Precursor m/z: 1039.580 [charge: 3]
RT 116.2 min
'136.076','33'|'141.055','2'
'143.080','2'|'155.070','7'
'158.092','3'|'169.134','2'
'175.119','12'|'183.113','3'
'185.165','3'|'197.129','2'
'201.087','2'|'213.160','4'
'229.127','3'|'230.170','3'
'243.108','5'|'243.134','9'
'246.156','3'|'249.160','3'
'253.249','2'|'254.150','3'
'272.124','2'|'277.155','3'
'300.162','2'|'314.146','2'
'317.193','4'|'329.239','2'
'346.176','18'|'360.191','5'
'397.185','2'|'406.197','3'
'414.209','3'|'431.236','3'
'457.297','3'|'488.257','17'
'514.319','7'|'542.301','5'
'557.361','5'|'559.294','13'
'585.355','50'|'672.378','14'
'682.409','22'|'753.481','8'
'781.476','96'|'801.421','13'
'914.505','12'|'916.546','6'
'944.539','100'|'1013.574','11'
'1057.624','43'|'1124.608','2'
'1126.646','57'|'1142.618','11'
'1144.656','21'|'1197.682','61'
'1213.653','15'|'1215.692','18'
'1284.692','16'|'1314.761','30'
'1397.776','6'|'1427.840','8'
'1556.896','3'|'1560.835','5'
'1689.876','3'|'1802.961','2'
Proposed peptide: [+229.1629]-VGAGAPVYLSAVLEYLAAEVLELAGNAAR
Estimated confidence: 0.99
Close rivals: none in contention
Chemical formula: C139[13C]4H231N34[15N]O42
Calculated mass: 3115.7120 Da
Backbone bonds with an ion: 27 of 28
Neutral mass: 3115.718 Da
Residues the ladder does not order: G2-A3
Fragment annotation:
'136.076','33' "Y immonium"|'141.055','2' "?"
'143.080','2' "int. AA"|'155.070','7' "?"
'158.092','3' "y1-NH3"|'169.134','2' "int. PV-CO"
'175.119','12' "y1"|'183.113','3' "?"
'185.165','3' "int. VL-CO"|'197.129','2' "int. PV"
'201.087','2' "int. AE"|'213.160','4' "int. VL"
'229.127','3' "y2-NH3"|'230.170','3' "tag ion"
'243.108','5' "int. AGN"|'243.134','9' "int. LE"
'246.156','3' "y2"|'249.160','3' "int. YL-CO"
'253.249','2' "?"|'254.150','3' "?"
'272.124','2' "int. AAE"|'277.155','3' "int. YL"
'300.162','2' "?"|'314.146','2' "int. AGNA"
'317.193','4' "y3"|'329.239','2' "b1"
'346.176','18' "?"|'360.191','5' "int. PVY"
'397.185','2' "?"|'406.197','3' "int. LEY"
'414.209','3' "y4-NH3"|'431.236','3' "y4"
'457.297','3' "b3"|'488.257','17' "y5"
'514.319','7' "b4"|'542.301','5' "?"
'557.361','5' "a5"|'559.294','13' "y6"
'585.355','50' "b5"|'672.378','14' "y7"
'682.409','22' "b6"|'753.481','8' "a7"
'781.476','96' "b7"|'801.421','13' "y8"
'914.505','12' "y9"|'916.546','6' "a8"
'944.539','100' "b8"|'1013.574','11' "y10"
'1057.624','43' "b9"|'1124.608','2' "y11-H2O"
'1126.646','57' "b10-H2O"|'1142.618','11' "y11"
'1144.656','21' "b10"|'1197.682','61' "b11-H2O"
'1213.653','15' "y12"|'1215.692','18' "b11"
'1284.692','16' "y13"|'1314.761','30' "b12"
'1397.776','6' "y14"|'1427.840','8' "b13"
'1556.896','3' "b14"|'1560.835','5' "y15"
'1689.876','3' "y16"|'1802.961','2' "y17"

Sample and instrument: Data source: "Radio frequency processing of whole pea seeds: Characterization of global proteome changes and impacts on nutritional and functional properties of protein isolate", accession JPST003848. The sample comes from Lathyrus oleraceus subsp. oleraceus. Recorded for this sample: material: seed protein isolate. The proteins were cleaved with trypsin. Measured on Q Exactive.